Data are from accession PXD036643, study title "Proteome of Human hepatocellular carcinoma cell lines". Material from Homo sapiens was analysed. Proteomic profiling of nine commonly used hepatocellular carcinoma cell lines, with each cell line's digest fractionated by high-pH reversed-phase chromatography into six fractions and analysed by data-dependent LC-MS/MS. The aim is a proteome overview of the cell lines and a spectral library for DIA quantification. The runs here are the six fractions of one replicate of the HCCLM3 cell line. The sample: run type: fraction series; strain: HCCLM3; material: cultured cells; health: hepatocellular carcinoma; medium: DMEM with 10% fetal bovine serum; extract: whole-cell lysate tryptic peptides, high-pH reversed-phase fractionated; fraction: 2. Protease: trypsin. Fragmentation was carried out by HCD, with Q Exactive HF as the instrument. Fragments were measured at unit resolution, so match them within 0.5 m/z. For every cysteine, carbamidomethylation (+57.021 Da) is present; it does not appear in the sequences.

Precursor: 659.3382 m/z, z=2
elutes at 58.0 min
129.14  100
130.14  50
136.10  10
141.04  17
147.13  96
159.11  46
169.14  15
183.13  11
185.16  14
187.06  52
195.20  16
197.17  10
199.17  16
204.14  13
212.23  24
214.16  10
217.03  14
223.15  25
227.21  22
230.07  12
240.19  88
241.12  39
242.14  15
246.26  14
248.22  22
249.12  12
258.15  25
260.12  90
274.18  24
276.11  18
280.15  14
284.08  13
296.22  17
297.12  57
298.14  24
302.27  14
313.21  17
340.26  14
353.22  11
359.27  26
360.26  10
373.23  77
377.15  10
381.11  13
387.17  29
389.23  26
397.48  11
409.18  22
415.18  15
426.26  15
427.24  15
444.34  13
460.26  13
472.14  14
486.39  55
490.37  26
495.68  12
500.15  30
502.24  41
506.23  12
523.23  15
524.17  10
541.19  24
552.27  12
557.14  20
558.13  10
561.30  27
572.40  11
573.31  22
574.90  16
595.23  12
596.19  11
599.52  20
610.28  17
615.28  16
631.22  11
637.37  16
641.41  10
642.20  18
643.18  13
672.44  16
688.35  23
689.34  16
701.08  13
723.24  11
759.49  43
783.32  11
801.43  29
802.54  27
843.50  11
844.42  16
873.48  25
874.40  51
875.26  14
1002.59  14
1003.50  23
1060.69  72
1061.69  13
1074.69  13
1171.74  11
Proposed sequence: EQGEDCLLLLK
Chance of being right: 99%
Formula: C56H96N14O20S
Calculated monoisotopic mass: 1316.6646 Da
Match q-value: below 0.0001
From protein: Kinetochore-associated protein 1 (KNTC1, P50748)
Location: 906-916
Protein's organism: Homo sapiens
Order not shown by the fragments: E1-Q2
Labelled peaks:
* 147.13 = y1
* 260.12 = y2
* 373.23 = y3
* 486.39 = y4
* 599.52 = y5
* 759.49 = y6
* 874.40 = y7
* 1003.50 = y8
* 502.24 = y8²⁺
* 1060.69 = y9
* 258.15 = b2
* 444.34 = b4
* 129.14 = y1-H2O
* 240.19 = b2-H2O
* 297.12 = b3-H2O
* 426.26 = b4-H2O
* 541.19 = b5-H2O
* 230.07 = a2
* 875.26 = y7 M+1
* 1061.69 = y9 M+1